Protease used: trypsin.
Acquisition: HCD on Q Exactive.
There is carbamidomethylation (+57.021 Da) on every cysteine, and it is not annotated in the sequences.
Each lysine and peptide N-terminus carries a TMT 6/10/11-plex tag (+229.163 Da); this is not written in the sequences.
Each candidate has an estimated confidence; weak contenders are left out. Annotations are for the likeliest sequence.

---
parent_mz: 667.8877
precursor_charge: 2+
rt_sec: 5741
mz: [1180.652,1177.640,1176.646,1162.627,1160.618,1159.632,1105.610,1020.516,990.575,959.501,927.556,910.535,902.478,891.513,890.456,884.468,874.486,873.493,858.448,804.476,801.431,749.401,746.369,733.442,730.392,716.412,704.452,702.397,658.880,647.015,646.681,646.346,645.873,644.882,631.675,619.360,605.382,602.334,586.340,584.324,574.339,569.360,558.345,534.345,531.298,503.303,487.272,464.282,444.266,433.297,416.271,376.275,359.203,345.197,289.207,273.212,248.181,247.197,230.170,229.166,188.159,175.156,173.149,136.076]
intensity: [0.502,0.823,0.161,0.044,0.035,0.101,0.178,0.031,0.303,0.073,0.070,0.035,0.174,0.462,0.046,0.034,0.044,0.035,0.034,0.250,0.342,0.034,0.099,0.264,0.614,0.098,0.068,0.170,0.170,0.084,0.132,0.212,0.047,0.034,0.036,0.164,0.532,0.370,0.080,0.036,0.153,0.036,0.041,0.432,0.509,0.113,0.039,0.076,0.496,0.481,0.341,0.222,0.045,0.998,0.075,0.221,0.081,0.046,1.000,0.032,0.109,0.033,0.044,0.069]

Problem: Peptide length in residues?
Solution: Residues: 9.

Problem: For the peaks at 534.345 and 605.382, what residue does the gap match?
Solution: Delta = 71.037; match: alanine (A) (residue mass 71.037).

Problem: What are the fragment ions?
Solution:
mz,ion
376.275,y1
433.297,y2
534.345,y3
605.382,y4
733.442,y5
804.476,y6
891.513,y7
990.575,y8
345.197,b1
444.266,b2
531.298,b3
602.334,b4
730.392,b5
801.431,b6
902.478,b7
959.501,b8
716.412,y5-NH3
873.493,y7-H2O
874.486,y7-NH3
584.324,b4-H2O
884.468,b7-H2O
416.271,a2
503.303,a3
574.339,a4
702.397,a5
658.880,p-H2O^2
230.170,tag ion

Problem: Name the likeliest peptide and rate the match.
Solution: DVSAQATGK
Conf.: confident
Other contenders: none

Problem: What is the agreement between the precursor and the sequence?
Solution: The theoretical value, m/z 667.8876, yields a relative error of +0.1 ppm.

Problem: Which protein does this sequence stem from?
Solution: Alanine--tRNA ligase, cytoplasmic (AARS1, P49588), residues 935 to 943.

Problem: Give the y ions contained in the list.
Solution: y1, y2, y3, y4, y5, y6, y7 and y8.

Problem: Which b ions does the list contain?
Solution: b1, b2, b3, b4, b5, b6, b7 and b8.